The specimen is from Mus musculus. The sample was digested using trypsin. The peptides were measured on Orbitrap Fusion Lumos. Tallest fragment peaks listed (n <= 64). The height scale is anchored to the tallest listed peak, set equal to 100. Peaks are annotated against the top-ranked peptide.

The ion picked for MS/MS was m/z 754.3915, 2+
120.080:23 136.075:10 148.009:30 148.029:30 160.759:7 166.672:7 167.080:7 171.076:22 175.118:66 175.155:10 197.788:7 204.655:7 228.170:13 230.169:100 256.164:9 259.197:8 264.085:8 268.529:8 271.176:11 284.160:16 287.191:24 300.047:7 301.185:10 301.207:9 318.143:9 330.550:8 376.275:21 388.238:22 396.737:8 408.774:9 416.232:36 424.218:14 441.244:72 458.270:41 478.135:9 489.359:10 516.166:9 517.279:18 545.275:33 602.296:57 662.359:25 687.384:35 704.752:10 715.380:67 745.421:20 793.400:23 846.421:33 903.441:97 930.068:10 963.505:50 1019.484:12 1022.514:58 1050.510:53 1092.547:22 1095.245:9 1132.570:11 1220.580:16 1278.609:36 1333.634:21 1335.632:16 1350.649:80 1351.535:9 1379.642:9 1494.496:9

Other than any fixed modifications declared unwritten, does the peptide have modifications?
Yes. To be listed: a TMT 6/10/11-plex tag on the N-terminus and oxidation on P9.

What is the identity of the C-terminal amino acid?
Arginine (R).

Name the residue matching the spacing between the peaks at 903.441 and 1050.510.
Gap: 147.069 | Match: phenylalanine (F) | Residue mass: 147.068

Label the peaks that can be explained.
y1: 175.118
y4: 458.270
y6: 662.359
y7: 793.400
y9: 963.505
y10: 1092.547
b1: 287.191
b2: 416.232
b3: 545.275
b4: 602.296
b5: 715.380
b6: 846.421
b7: 903.441
b8: 1050.510
b10: 1220.580
y2-NH3: 271.176
y4-NH3: 441.244
a1: 259.197
a2: 388.238
a3: 517.279
a5: 687.384
a8: 1022.514
internal P(ox)G: 171.076
internal P(ox)GI: 284.160
internal GFP(ox): 318.143
immonium F: 120.080
intact tag: 230.169

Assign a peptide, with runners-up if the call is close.
(tmt)-GEEGIMGFP(ox)GIR 99%

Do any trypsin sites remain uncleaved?
The peptide contains none.

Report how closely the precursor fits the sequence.
The calculated m/z is 754.3925, so the error is -1.3 ppm.